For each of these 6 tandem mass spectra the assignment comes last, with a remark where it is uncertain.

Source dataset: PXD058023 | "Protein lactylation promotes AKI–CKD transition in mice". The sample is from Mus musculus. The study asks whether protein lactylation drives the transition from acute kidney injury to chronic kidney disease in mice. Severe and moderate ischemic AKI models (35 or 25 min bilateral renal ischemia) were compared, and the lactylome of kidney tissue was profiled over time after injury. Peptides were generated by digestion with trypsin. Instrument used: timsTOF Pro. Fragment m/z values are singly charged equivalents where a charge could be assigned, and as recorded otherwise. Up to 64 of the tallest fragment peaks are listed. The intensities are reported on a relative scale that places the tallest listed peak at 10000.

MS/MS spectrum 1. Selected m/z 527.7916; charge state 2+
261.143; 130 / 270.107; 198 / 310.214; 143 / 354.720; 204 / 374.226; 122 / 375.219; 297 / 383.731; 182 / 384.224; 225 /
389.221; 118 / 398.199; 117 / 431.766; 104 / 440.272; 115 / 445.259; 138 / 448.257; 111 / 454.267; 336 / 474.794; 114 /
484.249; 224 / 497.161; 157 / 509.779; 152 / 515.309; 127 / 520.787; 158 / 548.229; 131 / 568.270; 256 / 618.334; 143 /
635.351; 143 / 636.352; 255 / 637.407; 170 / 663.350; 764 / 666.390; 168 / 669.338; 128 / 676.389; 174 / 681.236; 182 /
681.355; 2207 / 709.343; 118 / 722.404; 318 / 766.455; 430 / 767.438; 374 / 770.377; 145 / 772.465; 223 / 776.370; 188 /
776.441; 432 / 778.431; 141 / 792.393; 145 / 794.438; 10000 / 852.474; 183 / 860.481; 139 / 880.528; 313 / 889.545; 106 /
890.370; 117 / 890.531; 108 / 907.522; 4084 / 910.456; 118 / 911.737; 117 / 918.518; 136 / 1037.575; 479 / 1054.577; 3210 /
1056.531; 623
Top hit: unassigned
Measured neutral mass: 1053.569 Da

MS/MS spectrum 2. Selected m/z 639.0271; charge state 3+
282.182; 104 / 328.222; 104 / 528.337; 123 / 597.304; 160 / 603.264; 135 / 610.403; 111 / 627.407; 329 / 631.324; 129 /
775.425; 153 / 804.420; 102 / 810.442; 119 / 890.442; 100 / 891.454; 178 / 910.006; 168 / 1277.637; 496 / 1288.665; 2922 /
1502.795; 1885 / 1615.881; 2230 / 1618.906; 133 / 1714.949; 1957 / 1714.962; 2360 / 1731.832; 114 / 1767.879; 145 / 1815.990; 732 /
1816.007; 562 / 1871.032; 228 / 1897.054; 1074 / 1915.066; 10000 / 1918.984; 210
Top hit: VTVLK[hydroxyisobutyryl]GDILDAQC[Carbamidomethyl]LKR
How sure: 40%
Alternative assignments: none close
Measured neutral mass: 1914.059 Da
Annotated peaks: 775.43 y6, 890.44 y7, 1288.67 y11, 1502.80 y12, 1615.88 y13, 1714.95 y14, 1816.01 y15, 627.41 b5, 282.18 b3-H2O, 1915.07 prec, 528.34 internal-TVLK[hydroxyisobutyryl]

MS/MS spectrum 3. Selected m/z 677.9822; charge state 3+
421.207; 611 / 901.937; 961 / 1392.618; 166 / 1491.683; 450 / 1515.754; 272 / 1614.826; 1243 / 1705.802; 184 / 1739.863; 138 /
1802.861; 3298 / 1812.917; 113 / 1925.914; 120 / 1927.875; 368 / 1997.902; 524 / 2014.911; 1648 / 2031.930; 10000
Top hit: DNPK[hydroxyisobutyryl]VVHAFDM[Oxidation]EDLGDK
How sure: 40%
Alternative assignments: none close
Measured neutral mass: 2030.925 Da
Annotated peaks: 1392.62 y12, 1491.68 y13, 1705.80 y14, 1802.86 y15, 901.94 y15++, 2031.93 prec

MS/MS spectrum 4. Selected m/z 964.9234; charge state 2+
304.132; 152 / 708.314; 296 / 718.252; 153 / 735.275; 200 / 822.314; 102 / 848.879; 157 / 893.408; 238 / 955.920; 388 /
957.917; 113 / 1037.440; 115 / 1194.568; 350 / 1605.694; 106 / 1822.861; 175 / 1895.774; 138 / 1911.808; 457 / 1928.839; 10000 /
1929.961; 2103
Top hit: MTAMDNASK[hydroxyisobutyryl]NASDMIDK
How sure: 40%
Alternative assignments: none close
Measured neutral mass: 1927.832 Da
Annotated peaks: 708.31 y6, 893.41 y8, 1194.57 y10, 848.88 y15++, 304.13 b3, 735.28 b7, 822.31 b8, 718.25 b7-NH3, 955.92 prec-H2O++, 1928.84 prec

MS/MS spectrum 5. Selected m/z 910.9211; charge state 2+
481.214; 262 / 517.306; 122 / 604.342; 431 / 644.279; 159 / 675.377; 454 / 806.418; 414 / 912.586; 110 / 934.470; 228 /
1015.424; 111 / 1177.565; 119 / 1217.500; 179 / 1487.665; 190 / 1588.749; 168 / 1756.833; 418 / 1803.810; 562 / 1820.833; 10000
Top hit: FSVM[Oxidation]YNEQMASQK[hydroxyisobutyryl]R
How sure: 90%
Alternative assignments: none close
Monoisotopic mass: 1819.8233 Da | Intensity explained: 91% | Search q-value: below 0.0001 | Source protein: UbiE1 (Tmt1a, Q1XG79) | Location: 43-56 | Species: Mus musculus | Measured neutral mass: 1819.828 Da
Annotated peaks: 517.31 y3, 604.34 y4, 675.38 y5, 806.42 y6, 934.47 y7, 1177.57 y9, 1487.67 y11, 481.21 b4, 644.28 b5, 1015.42 b8, 1217.50 b10, 1820.83 prec

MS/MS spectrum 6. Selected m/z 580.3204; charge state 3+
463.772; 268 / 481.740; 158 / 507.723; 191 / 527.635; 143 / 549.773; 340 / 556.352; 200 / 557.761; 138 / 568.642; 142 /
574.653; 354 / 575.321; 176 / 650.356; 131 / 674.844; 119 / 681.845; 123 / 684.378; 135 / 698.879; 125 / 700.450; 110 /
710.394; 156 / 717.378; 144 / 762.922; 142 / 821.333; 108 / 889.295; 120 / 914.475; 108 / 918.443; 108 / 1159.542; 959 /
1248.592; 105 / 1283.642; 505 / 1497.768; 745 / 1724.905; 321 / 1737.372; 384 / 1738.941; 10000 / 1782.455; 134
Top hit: KITIGQSPTEK[hydroxyisobutyryl]GHTR
How sure: 35%
Alternative assignments: none close
Measured neutral mass: 1737.939 Da
Annotated peaks: 684.38 y5, 914.48 y7, 549.77 y9++, 1283.64 y11, 1497.77 y13, 463.77 b9++, 574.65 prec-NH3+++, 1738.94 prec